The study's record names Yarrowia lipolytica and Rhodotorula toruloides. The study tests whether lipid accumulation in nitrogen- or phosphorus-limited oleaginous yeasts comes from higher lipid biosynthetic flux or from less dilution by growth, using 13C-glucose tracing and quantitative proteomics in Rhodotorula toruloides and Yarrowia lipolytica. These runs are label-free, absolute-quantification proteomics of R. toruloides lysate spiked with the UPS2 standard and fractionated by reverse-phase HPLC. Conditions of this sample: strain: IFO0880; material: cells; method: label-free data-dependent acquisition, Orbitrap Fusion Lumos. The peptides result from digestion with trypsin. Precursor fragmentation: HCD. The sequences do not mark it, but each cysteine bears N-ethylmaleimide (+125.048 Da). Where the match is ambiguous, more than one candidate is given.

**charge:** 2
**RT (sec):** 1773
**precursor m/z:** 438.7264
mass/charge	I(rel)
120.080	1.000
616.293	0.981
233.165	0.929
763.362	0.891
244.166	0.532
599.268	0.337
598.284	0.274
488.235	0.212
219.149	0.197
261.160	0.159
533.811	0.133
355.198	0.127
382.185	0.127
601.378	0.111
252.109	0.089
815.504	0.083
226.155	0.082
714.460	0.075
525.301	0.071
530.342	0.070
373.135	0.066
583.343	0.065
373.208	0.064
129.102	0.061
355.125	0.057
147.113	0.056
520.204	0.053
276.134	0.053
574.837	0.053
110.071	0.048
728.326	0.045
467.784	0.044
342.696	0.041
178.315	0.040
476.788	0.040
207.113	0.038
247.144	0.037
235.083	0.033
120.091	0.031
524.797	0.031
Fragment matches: 147.11 = y1 +K | 244.17 = y2 +P | 373.21 = y3 +E | 488.24 = y4 +D | 616.29 = y5 +Q | 763.36 = y6 +F | 382.19 = y6++ | 261.16 = b2 +LF | 129.10 = y1-H2O | 226.16 = y2-H2O | 355.20 = y3-H2O | 598.28 = y5-H2O | 599.27 = y5-NH3 | 233.17 = a2 | 276.13 = internal FQ | 355.13 = internal QDE-H2O | 373.14 = internal QDE | 520.20 = internal FQDE | 120.08 = imm(F)
Best match: LFQDEPK
ID confidence: almost certain, 99%
Other possibilities: none in contention
Modified residues: none
Molecular formula: C40H61N9O13
Error: -0.7 ppm
Likely also present: FVNHTLANLRK (3+, m/z 438.25): 247.14 = b2 | 530.34 = y4 | 601.38 = y5 | 714.46 = y6 | 815.50 = y7